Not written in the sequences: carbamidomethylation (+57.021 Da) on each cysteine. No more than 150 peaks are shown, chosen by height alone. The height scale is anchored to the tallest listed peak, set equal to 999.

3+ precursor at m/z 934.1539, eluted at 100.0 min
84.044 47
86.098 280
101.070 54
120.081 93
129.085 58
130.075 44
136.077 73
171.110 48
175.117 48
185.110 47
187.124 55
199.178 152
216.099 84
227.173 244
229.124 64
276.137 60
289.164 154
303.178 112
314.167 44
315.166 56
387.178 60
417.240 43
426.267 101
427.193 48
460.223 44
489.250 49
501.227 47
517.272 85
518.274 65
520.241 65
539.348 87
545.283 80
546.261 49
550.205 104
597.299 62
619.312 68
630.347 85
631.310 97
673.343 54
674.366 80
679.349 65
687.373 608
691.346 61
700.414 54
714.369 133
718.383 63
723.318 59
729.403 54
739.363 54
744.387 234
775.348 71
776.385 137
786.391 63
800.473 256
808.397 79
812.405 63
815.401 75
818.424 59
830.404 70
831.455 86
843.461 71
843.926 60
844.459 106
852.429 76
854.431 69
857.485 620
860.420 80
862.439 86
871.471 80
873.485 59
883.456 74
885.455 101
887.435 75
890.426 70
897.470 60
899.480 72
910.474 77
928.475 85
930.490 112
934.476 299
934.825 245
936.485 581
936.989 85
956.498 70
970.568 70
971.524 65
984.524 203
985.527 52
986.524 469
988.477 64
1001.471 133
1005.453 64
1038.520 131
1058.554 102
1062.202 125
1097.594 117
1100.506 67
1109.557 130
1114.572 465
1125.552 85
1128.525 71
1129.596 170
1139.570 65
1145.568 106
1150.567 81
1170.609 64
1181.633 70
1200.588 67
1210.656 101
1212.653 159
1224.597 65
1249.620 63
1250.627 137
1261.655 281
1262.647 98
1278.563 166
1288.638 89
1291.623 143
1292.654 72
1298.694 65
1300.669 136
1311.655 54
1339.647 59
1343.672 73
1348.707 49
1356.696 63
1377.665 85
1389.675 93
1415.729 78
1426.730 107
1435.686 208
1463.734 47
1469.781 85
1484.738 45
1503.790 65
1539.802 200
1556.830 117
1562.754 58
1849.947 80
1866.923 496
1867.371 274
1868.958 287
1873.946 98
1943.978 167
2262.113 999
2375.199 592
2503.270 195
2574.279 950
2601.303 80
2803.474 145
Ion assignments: 175.12 [y1 +R] | 289.16 [y2 +N] | 517.27 [y4 +LD] | 630.35 [y5 +L] | 687.37 [y6 +G] | 800.47 [y7 +L] | 857.49 [y8 +G] | 986.52 [y9 +E] | 1114.57 [y10 +Q] | 1261.66 [y11 +F] | 852.43 [y15^2+] | 930.49 [y16^2+ +R] | 2262.11 [y20] | 2375.20 [y21 +L] | 2503.27 [y22 +Q] | 2574.28 [y23 +A] | 227.17 [b2 +LL] | 426.27 [b4 +AQ] | 539.35 [b5 +L] | 1097.59 [b10] | 1298.69 [b12 +SN] | 1426.73 [b13 +Q] | 1539.80 [b14 +L] | 843.93 [b15^2+ +F] | 1943.98 [b17 +QE] | 679.35 [y12-NH3^2+] | 199.18 [a2] | 928.48 [precursor-NH3^3+] | 84.04 [imm(E-H2O)] | 86.10 [imm(L/I)] | 101.07 [imm(Q)] | 120.08 [imm(F)]
Sequence: LLAQLGDTERSNQLFQEGLGLLDNR
Estimated confidence: confident, 99%
Not ruled out: none
PTMs: none | Formula: C120H198N36O41 | Theoretical neutral mass: 2799.4515 Da | Precursor mass error: -4.2 ppm | Explained intensity: 41% | Bond coverage: 18 of 24 | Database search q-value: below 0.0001 | Observed mass: 2799.440 Da

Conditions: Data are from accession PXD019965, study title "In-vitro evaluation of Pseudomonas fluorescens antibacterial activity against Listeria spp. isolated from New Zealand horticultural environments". Sample organism: Pseudomonas fluorescens. The sample: material: cells; medium: BHI broth; time: 24 h growth; extract: whole-cell lysate, tryptic digest. The sample was digested using trypsin. Acquisition instrument: TripleTOF 6600.